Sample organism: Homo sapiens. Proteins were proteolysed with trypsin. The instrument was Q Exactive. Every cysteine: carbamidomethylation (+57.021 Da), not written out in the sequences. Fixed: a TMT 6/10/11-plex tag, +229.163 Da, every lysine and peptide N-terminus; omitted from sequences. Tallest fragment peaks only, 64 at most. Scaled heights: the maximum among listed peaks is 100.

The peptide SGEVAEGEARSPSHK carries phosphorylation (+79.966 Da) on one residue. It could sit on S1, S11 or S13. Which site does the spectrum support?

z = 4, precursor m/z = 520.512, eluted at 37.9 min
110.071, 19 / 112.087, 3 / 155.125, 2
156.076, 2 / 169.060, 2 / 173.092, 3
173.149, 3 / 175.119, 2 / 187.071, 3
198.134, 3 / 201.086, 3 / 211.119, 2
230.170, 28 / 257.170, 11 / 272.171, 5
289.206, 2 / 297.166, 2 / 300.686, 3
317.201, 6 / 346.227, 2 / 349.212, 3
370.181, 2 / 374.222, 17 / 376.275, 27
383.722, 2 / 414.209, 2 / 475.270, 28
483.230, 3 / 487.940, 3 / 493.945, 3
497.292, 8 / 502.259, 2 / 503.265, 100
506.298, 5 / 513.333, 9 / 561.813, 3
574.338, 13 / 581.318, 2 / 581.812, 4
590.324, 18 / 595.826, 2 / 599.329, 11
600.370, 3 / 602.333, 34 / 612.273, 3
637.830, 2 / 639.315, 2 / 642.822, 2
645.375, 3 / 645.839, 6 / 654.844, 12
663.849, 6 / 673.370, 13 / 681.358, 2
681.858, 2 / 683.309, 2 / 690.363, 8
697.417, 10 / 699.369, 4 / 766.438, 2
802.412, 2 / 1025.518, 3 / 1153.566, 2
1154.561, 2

On the basis of y3++ at 300.686, y4++ at 349.212 and y4 at 697.417, the site that fits is S11, not S13. The ion evidence from b2 at 374.222, b3 at 503.265 and b4 at 602.333 matches a modified S11 and not a modification on S1. The location is S11: SGEVAEGEARS[Phospho]PSHK.

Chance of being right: 99%
What each peak is: imm H 110.07, imm R-NH3 112.09, internal GE-H2O 169.06, internal AE-CO 173.09, internal GE 187.07, internal AE 201.09, intact tag 230.17, y2++ 257.17, a1 289.21, y3++ 300.69, b1 317.20, a2 346.23, y4++ 349.21, b2 374.22, y1 376.28, y5-H3PO4++ 383.72, internal GEAR 414.21, a3 475.27, y7-H3PO4++ 497.29, b3 503.27, y2 513.33, y8-H3PO4++ 561.81, a4 574.34, y9-H3PO4++ 590.32, y3 600.37, b4 602.33, y9++ 639.32, b11-H3PO4++ 642.82, a5 645.38, y10-H3PO4++ 654.84, b5 673.37, y11-H3PO4++ 690.36, y4 697.42, y5-H3PO4 766.44, b6 802.41